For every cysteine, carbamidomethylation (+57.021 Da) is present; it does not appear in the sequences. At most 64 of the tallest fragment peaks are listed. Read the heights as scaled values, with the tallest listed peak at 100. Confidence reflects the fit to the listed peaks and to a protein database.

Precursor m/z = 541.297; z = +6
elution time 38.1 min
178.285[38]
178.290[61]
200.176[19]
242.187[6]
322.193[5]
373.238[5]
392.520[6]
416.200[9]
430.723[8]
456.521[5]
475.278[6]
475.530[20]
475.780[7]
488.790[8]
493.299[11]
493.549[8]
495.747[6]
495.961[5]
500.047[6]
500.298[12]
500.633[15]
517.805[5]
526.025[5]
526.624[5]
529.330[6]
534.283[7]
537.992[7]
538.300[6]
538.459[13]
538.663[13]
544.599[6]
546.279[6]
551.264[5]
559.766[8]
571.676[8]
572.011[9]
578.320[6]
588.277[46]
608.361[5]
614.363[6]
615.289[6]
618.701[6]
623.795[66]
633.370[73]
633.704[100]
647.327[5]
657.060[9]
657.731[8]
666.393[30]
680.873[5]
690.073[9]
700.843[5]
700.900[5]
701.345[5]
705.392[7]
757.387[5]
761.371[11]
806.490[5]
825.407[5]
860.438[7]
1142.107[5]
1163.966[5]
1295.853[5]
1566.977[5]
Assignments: b_17^3 M+1 633.704, b_17^3 633.370, y_11^2 623.795, y_10^2 588.277, b_13^3 M+1 500.633, parent-NH3^6 538.459, b_13^3 500.298, y_6 761.371, b_19^3 690.073, b_15^3 M+1 572.011, y_11^3 416.200, y_9^2 559.766, y_7^2 430.723, b_15^3 571.676, b_14^3 537.992, y_7 860.438, parent-H2O^6 538.300, y_4 546.279, y_15^3 544.599, b_5-NH3 578.320, y_10^3 392.520, b_16^3 614.363, y_5 647.327, b_10^3 373.238, b_14^2 806.490
Interpretation: RGQRPAKPLLLMHITQGVAGEEVNTAHYR
Estimated probability: 0.99
Modifications: none
Elemental formula: C141H232N46O40S
Theoretical neutral mass: 3241.7255 Da
Intensity explained: 55%
Bonds covered: 13 of 28
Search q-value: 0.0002
From protein: Iron-sulfur cluster assembly protein SufD (sufD, P77689)
Location: 144-172
Organism: Escherichia coli
Observed mass: 3241.738 Da
Order taken from the database: R1-L10, L11-H13, A26-R29

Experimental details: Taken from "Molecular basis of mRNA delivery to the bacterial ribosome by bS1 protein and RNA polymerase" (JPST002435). Species sampled: Escherichia coli. Sample conditions: fraction: peptide SEC fraction 7. Digestion enzyme: trypsin. Tandem mass spectra were obtained on Orbitrap Fusion Lumos by means of HCD fragmentation.